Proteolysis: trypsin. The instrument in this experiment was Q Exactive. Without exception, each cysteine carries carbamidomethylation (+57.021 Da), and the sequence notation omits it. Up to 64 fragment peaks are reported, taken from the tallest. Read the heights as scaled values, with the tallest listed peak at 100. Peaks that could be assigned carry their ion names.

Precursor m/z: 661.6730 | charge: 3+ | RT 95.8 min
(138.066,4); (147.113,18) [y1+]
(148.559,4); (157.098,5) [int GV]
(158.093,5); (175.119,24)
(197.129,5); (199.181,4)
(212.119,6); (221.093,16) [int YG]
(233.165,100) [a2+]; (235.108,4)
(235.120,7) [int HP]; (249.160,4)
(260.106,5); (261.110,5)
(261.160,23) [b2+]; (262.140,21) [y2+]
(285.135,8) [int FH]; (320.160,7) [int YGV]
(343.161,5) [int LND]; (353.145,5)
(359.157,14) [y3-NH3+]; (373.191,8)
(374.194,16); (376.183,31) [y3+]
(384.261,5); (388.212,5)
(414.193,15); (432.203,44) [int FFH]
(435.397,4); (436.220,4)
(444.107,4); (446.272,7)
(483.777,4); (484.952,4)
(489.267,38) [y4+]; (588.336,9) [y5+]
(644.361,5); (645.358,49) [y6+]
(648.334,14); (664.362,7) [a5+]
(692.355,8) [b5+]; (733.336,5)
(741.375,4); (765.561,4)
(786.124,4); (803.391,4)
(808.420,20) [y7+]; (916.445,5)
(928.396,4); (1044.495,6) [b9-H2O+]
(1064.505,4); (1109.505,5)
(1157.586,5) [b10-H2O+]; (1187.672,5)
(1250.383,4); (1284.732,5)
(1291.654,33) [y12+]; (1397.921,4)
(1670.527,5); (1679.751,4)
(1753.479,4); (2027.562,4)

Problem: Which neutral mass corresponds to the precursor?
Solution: First m/z − 1.00728, then × 3: 1981.997 Da.

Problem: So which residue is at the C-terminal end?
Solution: K, that is, lysine.

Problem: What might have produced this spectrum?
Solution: FLFFHPDGTLYGVLNDK
P(correct): 99%

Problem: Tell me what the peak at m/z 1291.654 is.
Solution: The peak at m/z 1291.654 comes from y12+, that is, the last 12 residues (PDGTLYGVLNDK), charge 1+.

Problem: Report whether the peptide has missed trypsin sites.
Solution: Missed cleavages: none.